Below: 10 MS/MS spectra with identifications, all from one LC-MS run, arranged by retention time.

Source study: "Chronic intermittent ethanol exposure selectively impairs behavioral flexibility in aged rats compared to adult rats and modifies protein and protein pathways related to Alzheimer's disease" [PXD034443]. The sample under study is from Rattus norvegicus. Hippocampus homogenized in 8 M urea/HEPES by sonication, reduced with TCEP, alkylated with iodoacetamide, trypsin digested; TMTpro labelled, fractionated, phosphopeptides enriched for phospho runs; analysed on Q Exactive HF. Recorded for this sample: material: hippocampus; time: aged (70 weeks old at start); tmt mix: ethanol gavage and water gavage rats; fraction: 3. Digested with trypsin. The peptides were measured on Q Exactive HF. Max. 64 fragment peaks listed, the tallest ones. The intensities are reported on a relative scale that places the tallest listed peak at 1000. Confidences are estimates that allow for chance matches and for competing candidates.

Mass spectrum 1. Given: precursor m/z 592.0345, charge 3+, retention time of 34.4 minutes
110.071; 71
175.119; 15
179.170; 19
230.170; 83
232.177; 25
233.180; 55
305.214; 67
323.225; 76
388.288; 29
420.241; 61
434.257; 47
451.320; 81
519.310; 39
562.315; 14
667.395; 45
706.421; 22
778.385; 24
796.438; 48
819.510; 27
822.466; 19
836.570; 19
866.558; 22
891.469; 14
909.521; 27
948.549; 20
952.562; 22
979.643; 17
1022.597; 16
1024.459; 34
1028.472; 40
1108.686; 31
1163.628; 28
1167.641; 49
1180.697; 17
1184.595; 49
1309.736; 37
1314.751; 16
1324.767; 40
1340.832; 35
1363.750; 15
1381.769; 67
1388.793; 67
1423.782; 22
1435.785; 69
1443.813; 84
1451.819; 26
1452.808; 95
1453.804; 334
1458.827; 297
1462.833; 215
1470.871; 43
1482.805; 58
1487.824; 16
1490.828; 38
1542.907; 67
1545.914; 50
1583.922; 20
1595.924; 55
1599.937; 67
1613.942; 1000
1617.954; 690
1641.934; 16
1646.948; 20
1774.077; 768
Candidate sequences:
1. [TMTpro]-EQSELK[TMTpro]K[TMTpro] (0.85)
2. [TMTpro]-EQESLK[TMTpro]K[TMTpro] (0.05)
More than one peptide fits the precursor and some of the fragments.
Precursor error: -0.1 ppm
Source protein: Early endosome antigen 1 (Eea1, A0A8I6AIN6)
Position in protein: 1058-1064
Order not fixed by the main ion series: S3-E4
Peak assignments for the first candidate: 305.214 = tag ion, 434.257 = b1, 451.320 = y1, 562.315 = b2, 778.385 = b4, 891.469 = b5, 1340.832 = y6, 1774.077 = precursor

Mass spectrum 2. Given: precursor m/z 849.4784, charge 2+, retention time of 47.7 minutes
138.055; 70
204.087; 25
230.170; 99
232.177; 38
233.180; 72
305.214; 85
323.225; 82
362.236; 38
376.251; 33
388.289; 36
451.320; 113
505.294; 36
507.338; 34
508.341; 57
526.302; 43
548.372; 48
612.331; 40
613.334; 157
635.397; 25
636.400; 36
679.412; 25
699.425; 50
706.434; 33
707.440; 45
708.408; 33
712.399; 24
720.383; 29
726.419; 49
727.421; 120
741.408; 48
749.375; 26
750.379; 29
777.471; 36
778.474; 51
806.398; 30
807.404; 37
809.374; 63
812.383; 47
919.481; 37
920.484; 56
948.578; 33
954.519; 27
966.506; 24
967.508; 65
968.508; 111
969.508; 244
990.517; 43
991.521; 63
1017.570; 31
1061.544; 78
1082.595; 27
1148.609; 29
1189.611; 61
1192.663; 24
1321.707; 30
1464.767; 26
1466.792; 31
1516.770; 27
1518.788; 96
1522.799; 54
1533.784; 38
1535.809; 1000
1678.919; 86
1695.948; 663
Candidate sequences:
1. [TMTpro]-AEMNGLAAQGK[TMTpro] (0.90)
Precursor error: -0.3 ppm
Source protein: Fructose-bisphosphate aldolase C (Aldoc, P09117)
Position in protein: 332-342
Order not fixed by the main ion series: M3-N4
Peak assignments: 305.214 = tag ion, 376.251 = b1, 451.320 = y1, 505.294 = b2, 508.341 = y2, 636.400 = y3, 707.440 = y4, 750.379 = b4, 778.474 = y5, 807.404 = b5, 920.484 = b6, 948.578 = y7, 991.521 = b7

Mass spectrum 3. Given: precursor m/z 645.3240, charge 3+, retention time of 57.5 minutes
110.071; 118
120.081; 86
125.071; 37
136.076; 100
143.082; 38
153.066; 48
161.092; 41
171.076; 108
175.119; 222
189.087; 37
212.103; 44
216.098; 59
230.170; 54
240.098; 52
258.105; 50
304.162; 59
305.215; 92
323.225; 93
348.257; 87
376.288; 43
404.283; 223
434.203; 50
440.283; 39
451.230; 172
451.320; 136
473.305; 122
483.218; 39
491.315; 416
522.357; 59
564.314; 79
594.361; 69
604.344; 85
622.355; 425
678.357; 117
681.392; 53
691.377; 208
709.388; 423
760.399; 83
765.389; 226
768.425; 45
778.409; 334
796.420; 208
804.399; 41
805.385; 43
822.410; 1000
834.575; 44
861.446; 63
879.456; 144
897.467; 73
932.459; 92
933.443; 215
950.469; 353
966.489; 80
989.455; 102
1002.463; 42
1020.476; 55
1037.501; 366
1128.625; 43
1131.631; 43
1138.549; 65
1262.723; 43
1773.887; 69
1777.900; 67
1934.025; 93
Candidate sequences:
1. [TMTpro]-VSMSSTSQGSNIFER (0.99)
Precursor error: -1.8 ppm
Source protein: Syndecan-4 (Sdc4, P34901)
Position in protein: 133-147
Order not fixed by the main ion series: none
Peak assignments: 120.081 = immonium F, 161.092 = ST-CO internal, 171.076 = ST-H2O internal, 175.119 = y1, 189.087 = ST internal, 216.098 = SQ internal, 304.162 = y2, 305.215 = tag ion, 376.288 = a1, 404.283 = b1, 434.203 = y3-NH3, 451.230 = y3, 473.305 = b2-H2O, 491.315 = b2, 564.314 = y4, 594.361 = a3, 604.344 = b3-H2O, 622.355 = b3, 678.357 = y5, 681.392 = a4, 691.377 = b4-H2O, 709.388 = b4, 765.389 = y6, 768.425 = a5, 778.409 = b5-H2O, 796.420 = b5, 804.399 = y7-H2O, 805.385 = y7-NH3, 822.410 = y7, 879.456 = b6-H2O, 897.467 = b6, 932.459 = y8-H2O, 933.443 = y8-NH3, 950.469 = y8, 966.489 = b7-H2O, 1020.476 = y9-NH3, 1037.501 = y9, 1138.549 = y10

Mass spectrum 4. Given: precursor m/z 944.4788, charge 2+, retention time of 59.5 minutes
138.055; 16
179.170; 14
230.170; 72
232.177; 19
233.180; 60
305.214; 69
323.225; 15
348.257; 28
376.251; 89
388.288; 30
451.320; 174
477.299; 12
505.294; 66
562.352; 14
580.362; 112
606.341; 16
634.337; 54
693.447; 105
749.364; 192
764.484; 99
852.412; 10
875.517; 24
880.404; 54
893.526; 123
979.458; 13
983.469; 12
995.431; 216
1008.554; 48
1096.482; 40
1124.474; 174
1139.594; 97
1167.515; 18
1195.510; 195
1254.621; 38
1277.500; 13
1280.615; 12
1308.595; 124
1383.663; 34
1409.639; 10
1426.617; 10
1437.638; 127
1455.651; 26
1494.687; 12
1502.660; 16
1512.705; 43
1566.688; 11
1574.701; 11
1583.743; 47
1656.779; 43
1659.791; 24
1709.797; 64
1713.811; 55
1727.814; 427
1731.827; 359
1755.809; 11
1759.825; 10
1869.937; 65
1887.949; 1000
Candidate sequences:
1. [TMTpro]-AEEDMDEALEK[TMTpro] (0.99)
Precursor error: +0.1 ppm
Source protein: Microtubule-associated protein 1B (Map1b, P15205)
Position in protein: 993-1003
Order not fixed by the main ion series: none
Peak assignments: 305.214 = tag ion, 348.257 = a1, 376.251 = b1, 451.320 = y1, 477.299 = a2, 505.294 = b2, 562.352 = y2-H2O, 580.362 = y2, 606.341 = a3, 634.337 = b3, 693.447 = y3, 749.364 = b4, 764.484 = y4, 852.412 = a5, 875.517 = y5-H2O, 880.404 = b5, 893.526 = y5, 995.431 = b6, 1008.554 = y6, 1096.482 = a7, 1124.474 = b7, 1139.594 = y7, 1167.515 = a8, 1195.510 = b8, 1254.621 = y8, 1308.595 = b9, 1383.663 = y9, 1409.639 = a10, 1437.638 = b10, 1494.687 = y10-H2O, 1512.705 = y10, 1887.949 = precursor

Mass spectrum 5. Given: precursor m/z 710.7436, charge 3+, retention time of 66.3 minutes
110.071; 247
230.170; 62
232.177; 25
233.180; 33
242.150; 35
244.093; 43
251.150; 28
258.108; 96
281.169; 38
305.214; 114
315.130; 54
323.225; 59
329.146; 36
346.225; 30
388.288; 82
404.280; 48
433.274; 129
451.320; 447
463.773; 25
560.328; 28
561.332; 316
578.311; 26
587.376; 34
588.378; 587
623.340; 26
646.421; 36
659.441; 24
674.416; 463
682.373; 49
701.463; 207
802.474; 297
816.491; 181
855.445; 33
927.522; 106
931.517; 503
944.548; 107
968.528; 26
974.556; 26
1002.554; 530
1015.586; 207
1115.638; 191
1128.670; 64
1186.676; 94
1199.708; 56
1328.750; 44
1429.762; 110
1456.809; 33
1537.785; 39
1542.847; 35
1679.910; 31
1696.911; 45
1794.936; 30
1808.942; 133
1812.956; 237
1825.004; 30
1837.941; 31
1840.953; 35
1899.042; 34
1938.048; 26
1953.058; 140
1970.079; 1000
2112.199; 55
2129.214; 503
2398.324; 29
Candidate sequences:
1. [TMTpro]-QQLQEALAQDLHK[TMTpro] (0.99)
Precursor error: -0.0 ppm
Order not fixed by the main ion series: none
Peak assignments: 110.071 = immonium H, 242.150 = QL internal, 244.093 = QD internal, 251.150 = LH internal, 258.108 = QE internal, 305.214 = tag ion, 315.130 = AQD internal, 329.146 = QEA internal, 433.274 = b1, 451.320 = y1, 463.773 = y5-H2O(2+), 561.332 = b2, 588.378 = y2, 646.421 = a3, 674.416 = b3, 701.463 = y3, 802.474 = b4, 816.491 = y4, 927.522 = y5-NH3, 931.517 = b5, 944.548 = y5, 974.556 = a6, 1002.554 = b6, 1015.586 = y6, 1115.638 = b7, 1128.670 = y7, 1186.676 = b8, 1199.708 = y8, 1328.750 = y9, 1429.762 = b10, 1456.809 = y10, 1542.847 = b11, 1679.910 = b12

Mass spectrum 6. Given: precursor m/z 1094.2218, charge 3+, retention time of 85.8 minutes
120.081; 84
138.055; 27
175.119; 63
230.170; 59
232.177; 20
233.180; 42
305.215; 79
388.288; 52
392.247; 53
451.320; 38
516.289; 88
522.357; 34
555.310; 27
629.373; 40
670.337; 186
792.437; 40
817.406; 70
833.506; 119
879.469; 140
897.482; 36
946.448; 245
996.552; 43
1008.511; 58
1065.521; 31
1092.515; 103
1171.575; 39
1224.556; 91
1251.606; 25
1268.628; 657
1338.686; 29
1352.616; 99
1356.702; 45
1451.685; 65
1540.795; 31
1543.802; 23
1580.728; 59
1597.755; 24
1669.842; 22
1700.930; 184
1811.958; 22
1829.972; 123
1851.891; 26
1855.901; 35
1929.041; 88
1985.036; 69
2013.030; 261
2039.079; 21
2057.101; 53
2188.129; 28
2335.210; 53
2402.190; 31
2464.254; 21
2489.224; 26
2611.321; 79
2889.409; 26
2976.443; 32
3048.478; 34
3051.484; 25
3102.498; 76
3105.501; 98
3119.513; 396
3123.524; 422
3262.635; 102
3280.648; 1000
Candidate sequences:
1. [TMTpro]-SYDFEFMQVEK[TMTpro]PYESYIGANVR (0.99)
Precursor error: +0.9 ppm
Order not fixed by the main ion series: G18-V21
Peak assignments: 120.081 = immonium F, 175.119 = y1, 305.215 = tag ion, 392.247 = b1, 516.289 = y5, 555.310 = b2, 629.373 = y6, 670.337 = b3, 792.437 = y7, 817.406 = b4, 879.469 = y8, 946.448 = b5, 1008.511 = y9, 1171.575 = y10, 1224.556 = b7, 1251.606 = y11-NH3, 1268.628 = y11, 1352.616 = b8, 1451.685 = b9, 1580.728 = b10, 1700.930 = y12, 1811.958 = y13-H2O, 1829.972 = y13, 1929.041 = y14, 1985.036 = a11, 2013.030 = b11, 2039.079 = y15-H2O, 2057.101 = y15, 2188.129 = y16, 2335.210 = y17, 2402.190 = b14, 2464.254 = y18, 2489.224 = b15, 2611.321 = y19, 2889.409 = y21, 3280.648 = precursor

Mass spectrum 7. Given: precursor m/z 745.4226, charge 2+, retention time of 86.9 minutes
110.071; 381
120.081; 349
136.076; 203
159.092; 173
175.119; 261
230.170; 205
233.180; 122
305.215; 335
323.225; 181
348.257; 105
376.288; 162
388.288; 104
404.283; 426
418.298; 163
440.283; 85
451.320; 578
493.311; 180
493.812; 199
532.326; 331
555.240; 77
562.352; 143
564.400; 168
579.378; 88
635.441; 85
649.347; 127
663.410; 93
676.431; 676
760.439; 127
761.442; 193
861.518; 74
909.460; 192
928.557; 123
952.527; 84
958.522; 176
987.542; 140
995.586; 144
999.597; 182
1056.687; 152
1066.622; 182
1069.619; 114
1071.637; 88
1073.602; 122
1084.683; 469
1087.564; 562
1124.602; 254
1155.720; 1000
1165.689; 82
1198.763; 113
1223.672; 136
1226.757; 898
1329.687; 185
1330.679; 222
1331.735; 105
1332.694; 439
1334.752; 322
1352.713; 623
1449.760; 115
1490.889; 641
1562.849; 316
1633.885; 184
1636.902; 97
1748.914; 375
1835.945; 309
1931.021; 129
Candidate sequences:
1. [TMTpro]-VPNDLDMLLR (0.90)
Precursor error: +0.8 ppm
Order not fixed by the main ion series: P2-D4, L5-D6, M7-L9
Peak assignments: 175.119 = y1, 305.215 = tag ion, 376.288 = a1, 404.283 = b1, 532.326 = y4, 760.439 = y6, 958.522 = b6

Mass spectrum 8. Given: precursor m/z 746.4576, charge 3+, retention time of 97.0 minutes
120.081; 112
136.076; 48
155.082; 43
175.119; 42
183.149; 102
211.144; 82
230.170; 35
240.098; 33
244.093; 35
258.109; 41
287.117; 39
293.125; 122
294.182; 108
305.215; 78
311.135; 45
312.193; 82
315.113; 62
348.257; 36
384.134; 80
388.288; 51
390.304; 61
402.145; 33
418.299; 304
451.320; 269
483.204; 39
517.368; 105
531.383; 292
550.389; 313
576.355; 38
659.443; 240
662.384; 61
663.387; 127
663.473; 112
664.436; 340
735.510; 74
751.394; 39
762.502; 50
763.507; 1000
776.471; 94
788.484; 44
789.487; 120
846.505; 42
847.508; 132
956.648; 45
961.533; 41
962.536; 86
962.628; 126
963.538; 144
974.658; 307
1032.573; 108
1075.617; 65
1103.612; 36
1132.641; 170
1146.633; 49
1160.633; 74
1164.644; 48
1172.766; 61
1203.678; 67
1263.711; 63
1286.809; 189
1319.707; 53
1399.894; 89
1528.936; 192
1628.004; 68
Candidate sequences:
1. [TMTpro]-IVFVPGC[Carbamidomethyl]SVPLTIVK[TMTpro] (0.99)
Precursor error: -0.2 ppm
Source protein: Arginine--tRNA ligase, cytoplasmic (Rars1, P40329)
Position in protein: 363-377
Order not fixed by the main ion series: P5-S8, P10-T12
Peak assignments: 120.081 = immonium F, 155.082 = PG internal, 183.149 = PL-CO internal, 211.144 = PL internal, 294.182 = PLT-H2O internal, 305.215 = tag ion, 312.193 = PLT internal, 315.113 = PGC[Carbamidomethyl] internal, 390.304 = a1, 402.145 = PGC[Carbamidomethyl]S internal, 418.299 = b1, 451.320 = y1, 517.368 = b2, 550.389 = y2, 663.473 = y3, 664.436 = b3, 735.510 = a4, 763.507 = b4, 956.648 = y6-H2O, 974.658 = y6, 1146.633 = b8-H2O, 1164.644 = b8, 1263.711 = b9

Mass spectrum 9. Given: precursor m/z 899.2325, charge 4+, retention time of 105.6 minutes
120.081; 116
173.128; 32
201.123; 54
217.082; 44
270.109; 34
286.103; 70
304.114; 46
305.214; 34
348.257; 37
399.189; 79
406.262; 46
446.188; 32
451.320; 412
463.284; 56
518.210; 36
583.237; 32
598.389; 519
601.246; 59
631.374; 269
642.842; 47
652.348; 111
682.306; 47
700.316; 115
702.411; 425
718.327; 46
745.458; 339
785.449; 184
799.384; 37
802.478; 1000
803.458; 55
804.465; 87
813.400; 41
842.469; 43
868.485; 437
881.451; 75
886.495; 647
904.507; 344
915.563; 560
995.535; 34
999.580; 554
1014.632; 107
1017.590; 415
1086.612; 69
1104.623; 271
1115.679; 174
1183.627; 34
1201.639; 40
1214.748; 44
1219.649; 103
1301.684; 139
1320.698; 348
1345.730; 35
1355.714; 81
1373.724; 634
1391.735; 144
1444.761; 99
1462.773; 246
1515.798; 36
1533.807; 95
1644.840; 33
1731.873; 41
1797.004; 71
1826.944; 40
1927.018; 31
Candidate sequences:
1. [TMTpro]-TGPAATTLSDTAAAESLVDSSEVTVIGFFK[TMTpro] (0.99)
Precursor error: -0.0 ppm
Source protein: Protein disulfide-isomerase (P4hb, P04785)
Position in protein: 135-164
Order not fixed by the main ion series: P3-A4, E15-E22
Peak assignments: 120.081 = immonium F, 173.128 = LS-CO internal, 201.123 = LS internal, 217.082 = DT internal, 286.103 = SDT-H2O internal, 304.114 = SDT internal, 305.214 = tag ion, 406.262 = b1, 451.320 = y1, 463.284 = b2, 598.389 = y2, 631.374 = b4, 702.411 = b5, 745.458 = y3, 785.449 = b6-H2O, 802.478 = y4, 803.458 = b6, 886.495 = b7-H2O, 904.507 = b7, 915.563 = y5, 999.580 = b8-H2O, 1014.632 = y6, 1017.590 = b8, 1086.612 = b9-H2O, 1104.623 = b9, 1115.679 = y7, 1201.639 = b10-H2O, 1214.748 = y8, 1219.649 = b10, 1320.698 = b11, 1373.724 = b12-H2O, 1391.735 = b12, 1444.761 = b13-H2O, 1462.773 = b13, 1515.798 = b14-H2O, 1533.807 = b14, 1644.840 = b15-H2O, 1731.873 = b16-H2O

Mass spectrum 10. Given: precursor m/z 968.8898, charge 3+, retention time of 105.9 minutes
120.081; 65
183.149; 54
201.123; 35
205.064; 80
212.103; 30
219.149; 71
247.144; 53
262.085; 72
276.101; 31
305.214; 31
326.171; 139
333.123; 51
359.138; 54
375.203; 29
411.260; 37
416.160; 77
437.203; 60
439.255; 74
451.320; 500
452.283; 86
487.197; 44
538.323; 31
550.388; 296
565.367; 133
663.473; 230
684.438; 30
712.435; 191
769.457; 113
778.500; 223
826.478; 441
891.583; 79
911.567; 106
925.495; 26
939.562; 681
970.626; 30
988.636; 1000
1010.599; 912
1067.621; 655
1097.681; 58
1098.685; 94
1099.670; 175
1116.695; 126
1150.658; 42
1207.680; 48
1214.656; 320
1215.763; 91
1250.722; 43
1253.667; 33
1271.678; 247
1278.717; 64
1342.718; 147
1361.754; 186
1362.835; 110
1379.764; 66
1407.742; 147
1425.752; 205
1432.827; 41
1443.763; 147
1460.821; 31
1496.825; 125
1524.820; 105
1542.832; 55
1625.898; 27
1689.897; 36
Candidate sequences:
1. [TMTpro]-FLFGGLAGM[Oxidation]GATVFVQPLDLVK[TMTpro] (0.99)
Precursor error: -0.1 ppm
Source protein: Mitochondrial 2-oxoglutarate/malate carrier protein (Slc25a11, A6HG73)
Position in protein: 25-46
Order not fixed by the main ion series: none
Peak assignments: 120.081 = immonium F, 201.123 = TV internal, 205.064 = GM[Oxidation] internal, 219.149 = VF-CO internal, 247.144 = VF internal, 262.085 = GM[Oxidation]G internal, 276.101 = AGM[Oxidation] internal, 305.214 = tag ion, 326.171 = PLD internal, 333.123 = AGM[Oxidation]G internal, 375.203 = FVQ internal, 439.255 = PLDL internal, 451.320 = y1, 452.283 = b1, 538.323 = PLDLV internal, 550.388 = y2, 565.367 = b2, 663.473 = y3, 684.438 = a3, 712.435 = b3, 769.457 = b4, 778.500 = y4, 826.478 = b5, 891.583 = y5, 911.567 = a6, 939.562 = b6, 970.626 = y6-H2O, 988.636 = y6, 1010.599 = b7, 1067.621 = b8, 1098.685 = y7-H2O, 1099.670 = y7-NH3, 1116.695 = y7, 1150.658 = b9-CH4SO, 1207.680 = b10-CH4SO, 1214.656 = b9, 1215.763 = y8, 1253.667 = b10-H2O, 1271.678 = b10, 1278.717 = b11-CH4SO, 1342.718 = b11, 1362.835 = y9, 1379.764 = b12-CH4SO, 1425.752 = b12-H2O, 1443.763 = b12, 1524.820 = b13-H2O, 1542.832 = b13, 1625.898 = b14-CH4SO, 1689.897 = b14